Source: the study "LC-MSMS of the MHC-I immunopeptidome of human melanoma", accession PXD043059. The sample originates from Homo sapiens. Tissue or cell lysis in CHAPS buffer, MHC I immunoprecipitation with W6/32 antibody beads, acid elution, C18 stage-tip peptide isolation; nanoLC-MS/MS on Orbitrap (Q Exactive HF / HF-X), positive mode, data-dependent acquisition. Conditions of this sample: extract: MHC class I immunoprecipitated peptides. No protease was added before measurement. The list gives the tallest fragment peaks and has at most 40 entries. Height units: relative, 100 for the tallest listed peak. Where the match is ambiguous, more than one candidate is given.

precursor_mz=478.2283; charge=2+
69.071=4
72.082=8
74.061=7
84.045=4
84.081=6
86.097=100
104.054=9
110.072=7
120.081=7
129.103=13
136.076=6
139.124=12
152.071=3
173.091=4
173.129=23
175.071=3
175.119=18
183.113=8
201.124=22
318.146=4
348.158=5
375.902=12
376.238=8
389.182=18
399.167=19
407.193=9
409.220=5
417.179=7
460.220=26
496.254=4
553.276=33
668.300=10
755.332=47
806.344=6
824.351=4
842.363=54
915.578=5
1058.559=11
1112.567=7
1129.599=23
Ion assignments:
ion	m/z
y1 +R	175.119
y3 +YA	409.220
y4 +S	496.254
y5 +G	553.276
y6 +D	668.300
y7 +S	755.332
y8 +S	842.363
b2 +IS	201.124
y8-H2O	824.351
b2-H2O	183.113
a2	173.129
internal SS	175.071
imm. L/I	86.097
imm. Y	136.076
Best candidate: ISSDGSYAR (99%)
Mods: none
Chemical formula: C39H62N12O16
Calculated mass: 954.4407 Da
Intensity explained: 58%
Backbone bonds with an ion: 7 of 8
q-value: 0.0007
Observed mass: 954.442 Da